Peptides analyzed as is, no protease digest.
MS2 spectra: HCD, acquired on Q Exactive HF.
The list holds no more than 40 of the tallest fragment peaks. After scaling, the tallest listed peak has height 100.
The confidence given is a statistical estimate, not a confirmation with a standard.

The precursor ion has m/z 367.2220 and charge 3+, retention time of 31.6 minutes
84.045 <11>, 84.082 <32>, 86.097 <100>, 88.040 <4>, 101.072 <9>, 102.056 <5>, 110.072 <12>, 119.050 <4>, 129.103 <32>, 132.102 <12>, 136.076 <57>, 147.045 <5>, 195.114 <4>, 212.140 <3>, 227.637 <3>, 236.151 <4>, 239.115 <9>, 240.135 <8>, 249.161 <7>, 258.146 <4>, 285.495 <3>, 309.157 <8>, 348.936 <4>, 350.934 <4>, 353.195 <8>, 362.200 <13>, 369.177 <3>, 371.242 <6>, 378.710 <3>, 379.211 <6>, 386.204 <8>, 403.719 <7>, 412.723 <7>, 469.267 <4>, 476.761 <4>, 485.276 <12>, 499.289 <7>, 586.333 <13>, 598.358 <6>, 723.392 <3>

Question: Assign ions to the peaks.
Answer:
immonium L/I: 86.10
immonium K-NH3: 84.08
y1: 132.10
y4-NH3: 485.28
immonium E-H2O: 84.05
immonium Q: 101.07
b3: 386.20
b2-H2O: 240.14
b4: 499.29
b5: 598.36
immonium E: 102.06
b2: 258.15
b3-NH3: 369.18

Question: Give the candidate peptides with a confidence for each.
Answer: KEQIVKQNL
Estimated probability: 0.99
Also possible: nothing close

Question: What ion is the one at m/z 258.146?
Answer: m/z: 258.146 | Ion: b2 | Description: the first 2 residues (KE), charge 1+

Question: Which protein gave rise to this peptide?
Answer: Kelch-like protein 8 (KLHL8, Q9P2G9), residues 272 to 280.

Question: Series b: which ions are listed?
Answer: b2, b3, b4 and b5.